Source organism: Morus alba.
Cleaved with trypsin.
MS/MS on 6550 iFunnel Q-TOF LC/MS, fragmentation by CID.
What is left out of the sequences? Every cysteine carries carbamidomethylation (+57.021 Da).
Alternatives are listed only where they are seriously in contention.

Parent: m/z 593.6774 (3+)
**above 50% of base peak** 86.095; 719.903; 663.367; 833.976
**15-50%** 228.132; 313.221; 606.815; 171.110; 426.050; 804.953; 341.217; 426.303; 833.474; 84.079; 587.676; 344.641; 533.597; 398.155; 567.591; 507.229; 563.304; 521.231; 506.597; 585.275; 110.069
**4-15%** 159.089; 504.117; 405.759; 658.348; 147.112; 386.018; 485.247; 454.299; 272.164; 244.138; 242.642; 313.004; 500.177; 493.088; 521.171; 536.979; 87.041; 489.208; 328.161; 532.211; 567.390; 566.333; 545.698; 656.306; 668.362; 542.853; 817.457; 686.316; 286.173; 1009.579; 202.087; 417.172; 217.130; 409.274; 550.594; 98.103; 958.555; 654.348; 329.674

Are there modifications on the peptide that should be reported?
No, none to report.

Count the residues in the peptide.
Residue count: 17.

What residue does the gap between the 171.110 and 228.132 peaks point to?
The peaks are 57.022 apart, matching glycine (G) with residue mass 57.021.

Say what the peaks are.
147.112 → y1
242.642 → y4^2
658.348 → y6
329.674 → y6^2
485.247 → y9^2
563.304 → y10^2
606.815 → y11^2
663.367 → y12^2
719.903 → y13^2
804.953 → y15^2
833.474 → y16^2
171.110 → b2
228.132 → b3
341.217 → b4
454.299 → b5
567.390 → b6
405.759 → b8^2
654.348 → y12-18^2
313.221 → a4
426.303 → a5
587.676 → parent-18^3
244.138 → SR internal
84.079 → K-17 immonium
86.095 → L/I immonium
110.069 → H immonium

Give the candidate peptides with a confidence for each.
- LGGLLISRPVDSSLSHK, almost certain

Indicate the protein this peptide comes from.
Glycine-rich protein (L484_021067, W9R1K2, Morus notabilis), residues 176 to 192.